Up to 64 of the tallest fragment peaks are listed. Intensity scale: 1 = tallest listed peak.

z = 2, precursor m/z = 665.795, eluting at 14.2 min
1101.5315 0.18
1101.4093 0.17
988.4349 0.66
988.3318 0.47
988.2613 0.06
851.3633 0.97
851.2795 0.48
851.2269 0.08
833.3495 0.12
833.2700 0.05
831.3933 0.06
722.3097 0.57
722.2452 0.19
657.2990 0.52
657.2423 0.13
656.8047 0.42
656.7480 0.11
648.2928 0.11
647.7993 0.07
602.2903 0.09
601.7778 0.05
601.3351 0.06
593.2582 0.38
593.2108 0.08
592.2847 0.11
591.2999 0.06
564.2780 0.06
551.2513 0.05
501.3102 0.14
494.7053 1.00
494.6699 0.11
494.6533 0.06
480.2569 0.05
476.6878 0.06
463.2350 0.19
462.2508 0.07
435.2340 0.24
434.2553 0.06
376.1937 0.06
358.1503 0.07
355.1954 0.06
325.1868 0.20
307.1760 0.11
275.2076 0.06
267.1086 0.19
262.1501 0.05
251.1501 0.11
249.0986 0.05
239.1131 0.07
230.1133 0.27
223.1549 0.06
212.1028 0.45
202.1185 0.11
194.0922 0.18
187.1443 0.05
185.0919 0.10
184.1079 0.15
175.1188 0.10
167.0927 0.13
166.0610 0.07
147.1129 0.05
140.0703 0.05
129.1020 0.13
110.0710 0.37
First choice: QTIHEEGC[+57.0215]NSR 99%
Theoretical neutral mass: 1329.5732 Da
Share of listed intensity explained: 17%
Source protein: Gremlin-1 (GREM1, O60565)
Location: 101-111
Organism: Homo sapiens
Neutral mass: 1329.575 Da
Fragment matches:
1101.5315 0.18 = unassigned
1101.4093 0.17 = unassigned
988.4349 0.66 = unassigned
988.3318 0.47 = unassigned
988.2613 0.06 = unassigned
851.3633 0.97 = unassigned
851.2795 0.48 = unassigned
851.2269 0.08 = unassigned
833.3495 0.12 = unassigned
833.2700 0.05 = unassigned
831.3933 0.06 = unassigned
722.3097 0.57 = unassigned
722.2452 0.19 = unassigned
657.2990 0.52 = unassigned
657.2423 0.13 = unassigned
656.8047 0.42 = unassigned
656.7480 0.11 = unassigned
648.2928 0.11 = unassigned
647.7993 0.07 = unassigned
602.2903 0.09 = unassigned
601.7778 0.05 = unassigned
601.3351 0.06 = unassigned
593.2582 0.38 = unassigned
593.2108 0.08 = unassigned
592.2847 0.11 = unassigned
591.2999 0.06 = unassigned
564.2780 0.06 = unassigned
551.2513 0.05 = unassigned
501.3102 0.14 = unassigned
494.7053 1.00 = unassigned
494.6699 0.11 = unassigned
494.6533 0.06 = unassigned
480.2569 0.05 = b4
476.6878 0.06 = unassigned
463.2350 0.19 = b4-NH3
462.2508 0.07 = b4-H2O
435.2340 0.24 = unassigned
434.2553 0.06 = unassigned
376.1937 0.06 = y3
358.1503 0.07 = unassigned
355.1954 0.06 = unassigned
325.1868 0.20 = b3-H2O
307.1760 0.11 = unassigned
275.2076 0.06 = unassigned
267.1086 0.19 = unassigned
262.1501 0.05 = y2
251.1501 0.11 = unassigned
249.0986 0.05 = unassigned
239.1131 0.07 = unassigned
230.1133 0.27 = b2
223.1549 0.06 = unassigned
212.1028 0.45 = b2-H2O
202.1185 0.11 = a2
194.0922 0.18 = unassigned
187.1443 0.05 = unassigned
185.0919 0.10 = unassigned
184.1079 0.15 = unassigned
175.1188 0.10 = y1
167.0927 0.13 = unassigned
166.0610 0.07 = unassigned
147.1129 0.05 = unassigned
140.0703 0.05 = unassigned
129.1020 0.13 = unassigned
110.0710 0.37 = immonium H

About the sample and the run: Derived from Homo sapiens. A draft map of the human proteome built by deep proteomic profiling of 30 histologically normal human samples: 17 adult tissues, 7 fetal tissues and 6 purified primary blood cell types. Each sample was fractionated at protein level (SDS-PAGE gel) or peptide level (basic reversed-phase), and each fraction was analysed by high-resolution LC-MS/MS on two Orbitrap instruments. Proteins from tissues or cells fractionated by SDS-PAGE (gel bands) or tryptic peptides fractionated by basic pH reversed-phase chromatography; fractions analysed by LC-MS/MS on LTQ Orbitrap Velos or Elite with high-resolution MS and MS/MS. Sample conditions: clinical group: histologically normal; time: adult; material: gallbladder; extract: SDS-PAGE gel protein fractionation; method: gel fractionation, LTQ Orbitrap Elite; fraction: 22. Proteins were cut into peptides with trypsin. Method used for fragmentation: HCD.